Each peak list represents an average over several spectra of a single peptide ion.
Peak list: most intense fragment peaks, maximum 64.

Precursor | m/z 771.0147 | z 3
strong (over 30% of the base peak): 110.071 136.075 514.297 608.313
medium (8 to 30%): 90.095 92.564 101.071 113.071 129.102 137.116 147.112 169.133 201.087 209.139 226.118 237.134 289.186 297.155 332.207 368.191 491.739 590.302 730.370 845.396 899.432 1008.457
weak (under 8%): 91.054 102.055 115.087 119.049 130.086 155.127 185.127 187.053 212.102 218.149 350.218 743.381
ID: HVINSGYQTCAEYDTDPQAAK (confidence 99%)
Mods: none
Calculated monoisotopic mass: 2310.0223 Da
Backbone bonds with an ion: 11 of 20
Protein match: Osmotically-inducible putative lipoprotein OsmE (osmE, P0ADB1)
Organism: Escherichia coli
Fragment annotation:
- y1, 147.112
- y2, 218.149
- y3, 289.186
- y5, 514.297
- y7, 730.370
- y8, 845.396
- y9, 1008.457
- b2, 237.134
- b3, 350.218
- b6, 608.313
- b8, 899.432
- y1-H2O, 129.102
- y1-NH3, 130.086
- b3-H2O, 332.207
- b6-H2O, 590.302
- b9-H2O++, 491.739
- a2, 209.139
- internal-AE, 201.087
- internal-PQ, 226.118
- internal-PQA, 297.155
- internal-PQAA, 368.191
- Imm-Q, 101.071
- Imm-E, 102.055
- Imm-H, 110.071
- Imm-Y, 136.075

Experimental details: organism=Escherichia coli. The fragments were produced by HCD.